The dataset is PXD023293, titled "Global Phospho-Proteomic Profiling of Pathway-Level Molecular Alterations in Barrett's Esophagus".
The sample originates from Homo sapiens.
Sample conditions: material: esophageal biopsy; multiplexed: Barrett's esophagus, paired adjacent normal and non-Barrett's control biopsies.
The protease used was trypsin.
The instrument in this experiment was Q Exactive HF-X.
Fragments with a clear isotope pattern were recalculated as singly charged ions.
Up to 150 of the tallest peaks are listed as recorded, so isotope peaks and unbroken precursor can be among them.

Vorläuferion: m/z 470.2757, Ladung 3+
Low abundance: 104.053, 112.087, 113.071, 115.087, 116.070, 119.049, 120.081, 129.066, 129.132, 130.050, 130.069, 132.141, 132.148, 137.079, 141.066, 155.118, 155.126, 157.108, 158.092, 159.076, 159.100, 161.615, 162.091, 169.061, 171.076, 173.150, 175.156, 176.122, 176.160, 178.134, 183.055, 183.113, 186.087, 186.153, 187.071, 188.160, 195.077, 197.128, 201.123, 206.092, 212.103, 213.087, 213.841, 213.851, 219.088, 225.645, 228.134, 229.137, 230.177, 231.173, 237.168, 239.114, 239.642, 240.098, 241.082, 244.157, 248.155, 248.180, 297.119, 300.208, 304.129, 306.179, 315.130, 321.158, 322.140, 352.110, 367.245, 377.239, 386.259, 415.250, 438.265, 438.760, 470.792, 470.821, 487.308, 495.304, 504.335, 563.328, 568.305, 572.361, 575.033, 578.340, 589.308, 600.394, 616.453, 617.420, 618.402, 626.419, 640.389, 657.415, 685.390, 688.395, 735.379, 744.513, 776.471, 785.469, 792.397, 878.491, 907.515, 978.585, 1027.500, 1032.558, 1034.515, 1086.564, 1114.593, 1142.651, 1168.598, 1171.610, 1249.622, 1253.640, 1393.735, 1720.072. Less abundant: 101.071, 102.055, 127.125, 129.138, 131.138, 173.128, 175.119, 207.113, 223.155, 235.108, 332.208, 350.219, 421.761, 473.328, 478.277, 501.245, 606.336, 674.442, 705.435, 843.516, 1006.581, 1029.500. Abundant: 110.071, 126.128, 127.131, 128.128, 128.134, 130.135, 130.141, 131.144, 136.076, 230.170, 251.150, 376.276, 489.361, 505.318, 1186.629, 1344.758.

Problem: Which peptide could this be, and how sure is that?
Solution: HLVQQEGQLK(+229.16), 99%

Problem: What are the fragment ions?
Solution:
ion	m/z
y1+	376.276
y2+	489.361
y3+	617.420
y4+	674.442
b2+	251.150
b3+	350.219
b4+	478.277
b4++	239.642
b5+	606.336
b6+	735.379
b7+	792.397
y3-NH3+	600.394
y4-NH3+	657.415
y5-H2O+	785.469
b3-H2O+	332.208
b5-NH3+	589.308
a2+	223.155
a5+	578.340
int QEG-H2O	297.119
int QEG	315.130
imm(Q)	101.071
imm(E)	102.055
imm(H)	110.071
cleaved tag	230.170
reporter ion	126.128
reporter ion	127.125
reporter ion	127.131
reporter ion	128.128
reporter ion	128.134
reporter ion	129.132
reporter ion	129.138
reporter ion	130.135
reporter ion	130.141
reporter ion	131.138
reporter ion	131.144
reporter ion 13C	132.141
reporter ion 13C	132.148
cleaved tag 13C	231.173

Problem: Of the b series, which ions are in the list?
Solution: b2, b3, b4, b5, b6 and b7.

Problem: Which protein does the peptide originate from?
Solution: Involucrin (IVL, P07476), residues 395 to 404.

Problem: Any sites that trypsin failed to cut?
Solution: It has none.